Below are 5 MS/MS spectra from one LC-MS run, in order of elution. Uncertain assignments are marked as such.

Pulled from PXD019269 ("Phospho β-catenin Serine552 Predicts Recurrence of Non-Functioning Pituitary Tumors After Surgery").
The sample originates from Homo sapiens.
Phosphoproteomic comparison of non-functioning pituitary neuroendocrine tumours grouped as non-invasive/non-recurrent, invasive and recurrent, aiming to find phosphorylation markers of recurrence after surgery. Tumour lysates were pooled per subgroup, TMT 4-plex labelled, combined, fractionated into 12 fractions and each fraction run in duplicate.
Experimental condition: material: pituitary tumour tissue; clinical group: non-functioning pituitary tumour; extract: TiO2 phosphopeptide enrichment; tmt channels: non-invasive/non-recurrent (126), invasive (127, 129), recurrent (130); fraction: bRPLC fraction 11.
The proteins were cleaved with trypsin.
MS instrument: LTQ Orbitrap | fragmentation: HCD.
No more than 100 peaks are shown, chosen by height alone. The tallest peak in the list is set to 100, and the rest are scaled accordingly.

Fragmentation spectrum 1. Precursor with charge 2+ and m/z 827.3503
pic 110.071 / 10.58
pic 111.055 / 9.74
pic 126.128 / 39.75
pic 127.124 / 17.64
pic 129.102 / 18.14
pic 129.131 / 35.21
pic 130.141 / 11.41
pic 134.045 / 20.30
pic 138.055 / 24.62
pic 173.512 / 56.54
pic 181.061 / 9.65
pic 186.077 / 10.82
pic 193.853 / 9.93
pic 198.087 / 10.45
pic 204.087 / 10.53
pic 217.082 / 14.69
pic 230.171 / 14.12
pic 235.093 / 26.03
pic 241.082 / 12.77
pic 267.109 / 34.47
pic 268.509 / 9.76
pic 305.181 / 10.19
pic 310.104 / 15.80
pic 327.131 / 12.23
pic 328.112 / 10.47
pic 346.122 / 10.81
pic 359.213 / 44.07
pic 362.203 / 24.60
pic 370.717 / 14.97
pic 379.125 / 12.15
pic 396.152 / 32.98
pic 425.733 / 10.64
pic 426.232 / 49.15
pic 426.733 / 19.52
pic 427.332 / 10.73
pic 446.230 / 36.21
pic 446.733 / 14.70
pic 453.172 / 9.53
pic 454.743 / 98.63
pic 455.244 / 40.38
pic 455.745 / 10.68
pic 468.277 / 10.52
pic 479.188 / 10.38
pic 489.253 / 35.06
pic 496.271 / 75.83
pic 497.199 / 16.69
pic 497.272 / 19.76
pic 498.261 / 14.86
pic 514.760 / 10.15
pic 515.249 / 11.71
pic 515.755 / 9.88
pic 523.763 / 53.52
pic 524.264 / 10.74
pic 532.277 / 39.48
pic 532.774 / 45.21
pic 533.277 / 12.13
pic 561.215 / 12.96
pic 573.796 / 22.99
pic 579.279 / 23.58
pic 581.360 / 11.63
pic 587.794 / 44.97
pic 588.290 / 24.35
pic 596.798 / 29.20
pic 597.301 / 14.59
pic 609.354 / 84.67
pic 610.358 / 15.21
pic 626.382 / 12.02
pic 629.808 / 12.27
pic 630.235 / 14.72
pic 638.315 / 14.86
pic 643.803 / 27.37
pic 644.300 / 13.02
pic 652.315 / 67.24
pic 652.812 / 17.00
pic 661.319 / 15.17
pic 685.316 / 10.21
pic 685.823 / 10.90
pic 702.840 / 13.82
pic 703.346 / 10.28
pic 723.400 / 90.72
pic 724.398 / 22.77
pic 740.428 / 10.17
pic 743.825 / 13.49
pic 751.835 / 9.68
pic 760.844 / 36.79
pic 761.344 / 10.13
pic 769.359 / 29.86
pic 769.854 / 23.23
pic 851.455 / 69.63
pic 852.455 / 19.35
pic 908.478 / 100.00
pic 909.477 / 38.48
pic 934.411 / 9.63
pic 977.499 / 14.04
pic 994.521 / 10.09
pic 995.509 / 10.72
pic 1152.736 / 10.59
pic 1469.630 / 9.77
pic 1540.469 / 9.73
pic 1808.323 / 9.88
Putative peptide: [TMT6plex]-EHLNQGSS[Phospho]QETD [98%]
Share of listed intensity explained: 51%
Species: Homo sapiens
Annotation: 110.071 H immonium, 126.128 reporter, 127.124 reporter, 129.131 reporter, 130.141 reporter, 134.045 y1, 217.082 y2-H2O, 230.171 cleaved tag, 235.093 y2, 346.122 y3-H2O, 359.213 b1, 446.230 b6-NH3²⁺, 446.733 b6-NH3²⁺+i, 454.743 b6²⁺, 455.244 b6²⁺+i, 455.745 b6²⁺+2i, 468.277 a2, 489.253 b7-H2O²⁺, 496.271 b2, 497.272 b2+i, 498.261 b7²⁺, 532.774 b8-H3PO4²⁺, 533.277 b8-H3PO4²⁺+i, 561.215 y5-H3PO4, 581.360 a3, 596.798 b9-H3PO4²⁺, 597.301 b9-H3PO4²⁺+i, 609.354 b3, 610.358 b3+i, 661.319 b10-H3PO4²⁺, 723.400 b4, 724.398 b4+i, 851.455 b5, 852.455 b5+i, 908.478 b6, 909.477 b6+i, 977.499 b7-H2O, 995.509 b7

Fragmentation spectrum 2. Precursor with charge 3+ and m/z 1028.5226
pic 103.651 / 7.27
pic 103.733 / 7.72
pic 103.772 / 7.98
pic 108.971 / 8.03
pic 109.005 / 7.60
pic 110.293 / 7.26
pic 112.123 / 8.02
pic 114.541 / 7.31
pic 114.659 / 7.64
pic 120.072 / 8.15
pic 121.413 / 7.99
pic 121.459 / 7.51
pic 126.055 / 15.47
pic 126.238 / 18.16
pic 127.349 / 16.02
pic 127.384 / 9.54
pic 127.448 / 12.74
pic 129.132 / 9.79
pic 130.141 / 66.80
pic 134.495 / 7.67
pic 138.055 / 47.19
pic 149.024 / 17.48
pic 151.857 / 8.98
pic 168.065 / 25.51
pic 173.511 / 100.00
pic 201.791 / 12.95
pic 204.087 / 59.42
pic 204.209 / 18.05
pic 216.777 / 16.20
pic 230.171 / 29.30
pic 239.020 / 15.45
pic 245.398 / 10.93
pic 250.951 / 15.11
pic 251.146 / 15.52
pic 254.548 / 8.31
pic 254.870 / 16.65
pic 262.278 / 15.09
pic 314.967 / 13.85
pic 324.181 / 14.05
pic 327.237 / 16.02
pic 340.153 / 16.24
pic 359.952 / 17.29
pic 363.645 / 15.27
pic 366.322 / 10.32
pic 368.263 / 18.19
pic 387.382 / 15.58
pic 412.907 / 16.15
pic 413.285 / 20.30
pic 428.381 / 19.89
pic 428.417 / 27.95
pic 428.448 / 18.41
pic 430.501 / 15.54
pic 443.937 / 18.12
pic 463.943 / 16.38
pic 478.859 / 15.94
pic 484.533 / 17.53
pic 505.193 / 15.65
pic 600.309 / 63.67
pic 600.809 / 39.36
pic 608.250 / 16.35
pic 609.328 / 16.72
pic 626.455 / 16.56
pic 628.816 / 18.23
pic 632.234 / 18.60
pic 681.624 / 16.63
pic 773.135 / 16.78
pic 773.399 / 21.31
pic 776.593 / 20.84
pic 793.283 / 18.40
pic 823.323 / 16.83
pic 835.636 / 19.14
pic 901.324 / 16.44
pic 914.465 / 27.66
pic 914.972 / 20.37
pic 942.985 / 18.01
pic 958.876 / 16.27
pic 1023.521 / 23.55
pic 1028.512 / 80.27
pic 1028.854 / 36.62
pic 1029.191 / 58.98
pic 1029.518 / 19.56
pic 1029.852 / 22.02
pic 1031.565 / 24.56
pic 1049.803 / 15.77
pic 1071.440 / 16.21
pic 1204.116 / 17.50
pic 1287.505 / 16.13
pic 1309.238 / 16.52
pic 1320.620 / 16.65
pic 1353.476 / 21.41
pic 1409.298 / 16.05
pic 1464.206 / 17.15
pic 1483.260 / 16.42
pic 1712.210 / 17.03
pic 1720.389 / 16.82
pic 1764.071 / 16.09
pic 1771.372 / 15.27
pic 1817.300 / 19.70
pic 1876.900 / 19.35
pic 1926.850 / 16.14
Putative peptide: unidentified

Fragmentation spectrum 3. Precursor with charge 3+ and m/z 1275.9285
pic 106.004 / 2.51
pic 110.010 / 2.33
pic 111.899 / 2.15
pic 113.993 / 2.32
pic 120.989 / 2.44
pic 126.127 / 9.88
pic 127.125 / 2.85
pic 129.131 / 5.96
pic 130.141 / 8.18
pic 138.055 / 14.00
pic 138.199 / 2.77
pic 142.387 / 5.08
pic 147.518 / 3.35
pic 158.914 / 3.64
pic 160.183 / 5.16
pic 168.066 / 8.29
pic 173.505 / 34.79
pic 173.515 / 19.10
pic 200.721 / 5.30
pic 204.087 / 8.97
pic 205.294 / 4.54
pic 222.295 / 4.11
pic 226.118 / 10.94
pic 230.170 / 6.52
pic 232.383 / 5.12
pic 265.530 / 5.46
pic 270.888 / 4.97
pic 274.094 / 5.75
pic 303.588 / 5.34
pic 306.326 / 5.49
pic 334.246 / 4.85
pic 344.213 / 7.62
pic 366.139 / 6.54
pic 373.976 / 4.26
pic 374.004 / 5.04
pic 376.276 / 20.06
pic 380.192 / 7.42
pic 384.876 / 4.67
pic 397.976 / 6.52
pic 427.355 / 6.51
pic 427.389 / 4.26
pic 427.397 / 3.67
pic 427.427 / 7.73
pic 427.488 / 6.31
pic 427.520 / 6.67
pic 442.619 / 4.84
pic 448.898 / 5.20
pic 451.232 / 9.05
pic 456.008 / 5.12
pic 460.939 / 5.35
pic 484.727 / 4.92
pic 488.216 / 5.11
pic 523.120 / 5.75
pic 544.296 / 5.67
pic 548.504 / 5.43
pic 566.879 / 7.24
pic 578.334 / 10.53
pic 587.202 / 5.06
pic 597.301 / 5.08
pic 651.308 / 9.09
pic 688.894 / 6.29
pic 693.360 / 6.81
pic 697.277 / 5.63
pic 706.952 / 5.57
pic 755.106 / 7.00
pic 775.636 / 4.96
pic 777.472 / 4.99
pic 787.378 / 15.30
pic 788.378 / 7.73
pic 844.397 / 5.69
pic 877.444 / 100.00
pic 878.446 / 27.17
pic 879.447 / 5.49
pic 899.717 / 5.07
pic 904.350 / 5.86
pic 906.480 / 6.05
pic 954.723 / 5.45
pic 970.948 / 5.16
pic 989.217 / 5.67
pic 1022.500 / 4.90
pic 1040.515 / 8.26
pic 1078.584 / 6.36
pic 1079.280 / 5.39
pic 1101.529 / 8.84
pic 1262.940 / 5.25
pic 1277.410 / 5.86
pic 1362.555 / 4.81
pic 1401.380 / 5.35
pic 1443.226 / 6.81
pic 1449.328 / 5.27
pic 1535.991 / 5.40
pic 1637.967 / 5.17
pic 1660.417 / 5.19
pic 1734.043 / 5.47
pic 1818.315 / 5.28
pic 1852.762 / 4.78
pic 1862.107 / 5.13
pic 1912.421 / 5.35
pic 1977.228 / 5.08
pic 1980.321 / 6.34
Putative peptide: [TMT6plex]-NAEQN[Deamidated]GPVDGQGDNPGPQAAEQGTDTAVPSDSDK[TMT6plex] [85%]
Share of listed intensity explained: 36%
Species: Homo sapiens
Annotation: 126.127 reporter, 127.125 reporter, 129.131 reporter, 130.141 reporter, 230.170 cleaved tag, 344.213 b1, 376.276 y1, 380.192 internal-PGPQ, 451.232 internal-PGPQA, 544.296 b3, 578.334 y3, 693.360 y4, 787.378 b5, 788.378 b5+i, 844.397 b6, 877.444 y6, 878.446 y6+i, 879.447 y6+2i, 1022.500 b8-H2O, 1040.515 b8

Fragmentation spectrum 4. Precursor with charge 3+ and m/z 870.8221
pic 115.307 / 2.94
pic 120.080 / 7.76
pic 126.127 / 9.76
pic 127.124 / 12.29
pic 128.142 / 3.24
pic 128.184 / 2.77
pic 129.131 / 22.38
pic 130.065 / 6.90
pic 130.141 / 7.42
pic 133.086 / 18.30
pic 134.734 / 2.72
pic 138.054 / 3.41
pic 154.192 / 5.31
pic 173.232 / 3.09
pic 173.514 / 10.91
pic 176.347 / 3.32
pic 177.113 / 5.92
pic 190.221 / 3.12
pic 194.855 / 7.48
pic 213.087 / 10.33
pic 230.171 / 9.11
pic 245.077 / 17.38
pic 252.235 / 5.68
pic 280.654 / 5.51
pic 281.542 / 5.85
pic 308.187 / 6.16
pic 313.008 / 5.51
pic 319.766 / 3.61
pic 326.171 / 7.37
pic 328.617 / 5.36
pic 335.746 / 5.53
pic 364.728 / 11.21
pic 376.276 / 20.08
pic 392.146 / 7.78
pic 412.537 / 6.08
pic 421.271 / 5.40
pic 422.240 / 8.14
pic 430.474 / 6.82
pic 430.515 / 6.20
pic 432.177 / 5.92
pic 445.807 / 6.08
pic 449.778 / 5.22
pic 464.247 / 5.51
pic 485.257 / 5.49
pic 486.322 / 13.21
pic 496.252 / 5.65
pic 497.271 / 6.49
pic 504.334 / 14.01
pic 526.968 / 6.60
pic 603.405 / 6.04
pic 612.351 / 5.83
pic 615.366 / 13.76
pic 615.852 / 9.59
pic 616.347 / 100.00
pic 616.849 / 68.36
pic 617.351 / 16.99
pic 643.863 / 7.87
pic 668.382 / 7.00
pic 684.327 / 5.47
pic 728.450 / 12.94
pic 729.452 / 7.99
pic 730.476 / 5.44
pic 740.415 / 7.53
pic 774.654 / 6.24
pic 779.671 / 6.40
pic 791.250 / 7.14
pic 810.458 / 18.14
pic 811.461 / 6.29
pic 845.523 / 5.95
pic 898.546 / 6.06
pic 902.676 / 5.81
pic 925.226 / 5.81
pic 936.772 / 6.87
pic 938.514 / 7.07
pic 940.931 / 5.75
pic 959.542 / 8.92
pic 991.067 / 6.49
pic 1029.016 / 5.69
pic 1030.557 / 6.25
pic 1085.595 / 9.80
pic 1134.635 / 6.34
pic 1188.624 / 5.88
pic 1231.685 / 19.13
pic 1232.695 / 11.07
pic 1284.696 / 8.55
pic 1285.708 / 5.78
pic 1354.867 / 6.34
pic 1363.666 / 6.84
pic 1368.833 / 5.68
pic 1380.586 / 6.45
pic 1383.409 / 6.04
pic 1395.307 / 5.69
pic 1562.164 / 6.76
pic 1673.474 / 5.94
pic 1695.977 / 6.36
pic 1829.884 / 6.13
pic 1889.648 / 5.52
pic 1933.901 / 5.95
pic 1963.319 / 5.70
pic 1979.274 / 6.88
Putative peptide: K[TMT6plex]QELIEDLQPDINQNVQK[TMT6plex] [95%]
Share of listed intensity explained: 24%
Species: Homo sapiens
Annotation: 126.127 reporter, 127.124 reporter, 128.142 reporter, 129.131 reporter, 130.141 reporter, 230.171 cleaved tag, 308.187 b3²⁺, 364.728 b4²⁺, 376.276 y1, 421.271 b5²⁺, 486.322 b2, 504.334 y2, 603.405 y3, 615.366 b3, 728.450 b4, 729.452 b4+i, 938.514 b14-H2O²⁺, 959.542 y6, 1085.595 b7, 1284.696 y9, 1285.708 y9+i

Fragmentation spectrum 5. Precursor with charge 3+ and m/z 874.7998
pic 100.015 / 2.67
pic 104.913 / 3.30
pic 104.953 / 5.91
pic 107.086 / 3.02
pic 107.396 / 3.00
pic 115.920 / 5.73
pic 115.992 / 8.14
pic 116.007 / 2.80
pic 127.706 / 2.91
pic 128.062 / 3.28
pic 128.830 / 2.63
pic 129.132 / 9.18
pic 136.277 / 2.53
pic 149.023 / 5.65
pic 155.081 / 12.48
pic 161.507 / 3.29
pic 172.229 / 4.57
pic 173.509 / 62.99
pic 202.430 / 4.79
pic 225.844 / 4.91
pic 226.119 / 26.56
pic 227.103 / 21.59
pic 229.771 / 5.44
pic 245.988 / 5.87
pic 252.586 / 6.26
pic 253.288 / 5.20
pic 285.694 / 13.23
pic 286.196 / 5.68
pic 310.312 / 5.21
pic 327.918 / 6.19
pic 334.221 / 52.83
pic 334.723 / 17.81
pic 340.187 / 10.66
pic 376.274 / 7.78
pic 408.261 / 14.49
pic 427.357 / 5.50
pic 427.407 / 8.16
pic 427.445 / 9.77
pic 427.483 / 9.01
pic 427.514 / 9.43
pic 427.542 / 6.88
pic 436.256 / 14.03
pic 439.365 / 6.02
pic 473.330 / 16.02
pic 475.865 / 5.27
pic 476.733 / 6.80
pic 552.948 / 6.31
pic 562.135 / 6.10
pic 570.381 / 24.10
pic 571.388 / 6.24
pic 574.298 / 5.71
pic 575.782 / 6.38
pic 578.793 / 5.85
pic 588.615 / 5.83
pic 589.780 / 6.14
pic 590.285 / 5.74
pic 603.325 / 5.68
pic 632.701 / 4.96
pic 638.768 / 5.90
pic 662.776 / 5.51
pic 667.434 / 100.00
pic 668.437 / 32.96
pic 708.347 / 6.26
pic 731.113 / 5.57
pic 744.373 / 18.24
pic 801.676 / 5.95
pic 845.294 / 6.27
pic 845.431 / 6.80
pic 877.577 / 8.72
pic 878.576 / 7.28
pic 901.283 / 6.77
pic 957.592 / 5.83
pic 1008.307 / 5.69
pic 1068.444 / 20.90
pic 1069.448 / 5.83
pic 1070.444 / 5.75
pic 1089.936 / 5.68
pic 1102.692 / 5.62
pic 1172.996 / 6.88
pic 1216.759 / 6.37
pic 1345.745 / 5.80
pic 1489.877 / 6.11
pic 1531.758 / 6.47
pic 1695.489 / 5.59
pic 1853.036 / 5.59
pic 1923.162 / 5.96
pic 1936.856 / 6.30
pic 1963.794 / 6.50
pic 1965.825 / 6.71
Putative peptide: [TMT6plex]-ATGDTS[Phospho]PEPELLPGAPLPPPK[TMT6plex] [70%] / [TMT6plex]-ATGDT[Phospho]SPEPELLPGAPLPPPK[TMT6plex] [15%]
Positional isomers that this scan does not fully resolve.
Species: Homo sapiens
Annotation under the best match: 129.132 reporter, 226.119 internal-PGA, 285.694 y3²⁺, 286.196 y3²⁺+i, 334.221 y4²⁺, 334.723 y4²⁺+i, 340.187 internal-PEL, 376.274 y1, 436.256 internal-PGAPL, 473.330 y2, 570.381 y3, 571.388 y3+i, 574.298 b4, 667.434 y4, 668.437 y4+i, 744.373 b6-H3PO4, 877.577 y6, 878.576 y6+i, 1068.444 b8, 1069.448 b8+i, 1070.444 b8+2i, 1102.692 y9